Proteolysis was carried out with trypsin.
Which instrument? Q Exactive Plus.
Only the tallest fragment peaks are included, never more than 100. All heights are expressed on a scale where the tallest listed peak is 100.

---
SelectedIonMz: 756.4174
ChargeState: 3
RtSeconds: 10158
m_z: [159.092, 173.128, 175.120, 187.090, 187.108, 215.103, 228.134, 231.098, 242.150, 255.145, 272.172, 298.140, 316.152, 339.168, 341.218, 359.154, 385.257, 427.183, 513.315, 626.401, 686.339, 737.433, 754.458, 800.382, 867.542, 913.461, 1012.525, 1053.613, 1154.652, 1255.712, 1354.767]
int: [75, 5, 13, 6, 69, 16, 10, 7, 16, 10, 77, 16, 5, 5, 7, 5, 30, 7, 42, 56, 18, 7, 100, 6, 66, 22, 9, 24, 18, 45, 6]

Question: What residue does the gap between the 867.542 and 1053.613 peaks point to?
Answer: With a residue mass of 186.079, tryptophan (W) matches the gap of 186.071.

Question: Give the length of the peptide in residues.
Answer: It contains 19 residues.

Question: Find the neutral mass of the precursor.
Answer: From (m/z − 1.00728) × 3 we get 2266.230 Da.

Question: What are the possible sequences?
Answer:
* DVTEQLNLVTTWLQLQIPR (prob. 0.99)

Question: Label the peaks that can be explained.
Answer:
175.12  y1
272.17  y2
385.26  y3
513.32  y4
626.40  y5
754.46  y6
867.54  y7
1053.61  y8
1154.65  y9
1255.71  y10
1354.77  y11
215.10  b2
316.15  b3
686.34  b6
800.38  b7
913.46  b8
1012.53  b9
255.15  y2-NH3
737.43  y6-NH3
298.14  b3-H2O
427.18  b4-H2O
187.11  a2
228.13  int(LN)
231.10  int(TE)
242.15  int(QL)
341.22  int(LNL)
359.15  int(TEQ)
159.09  imm. W

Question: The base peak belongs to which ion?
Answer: The ion observed at m/z 754.458 is y6. It represents the last 6 residues (QLQIPR), charge 1+.

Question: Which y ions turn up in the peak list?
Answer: y1, y2, y3, y4, y5, y6, y7, y8, y9, y10 and y11.

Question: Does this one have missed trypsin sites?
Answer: Zero missed sites.

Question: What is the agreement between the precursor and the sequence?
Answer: That is an error of -0.8 ppm, since the calculated m/z is 756.4180.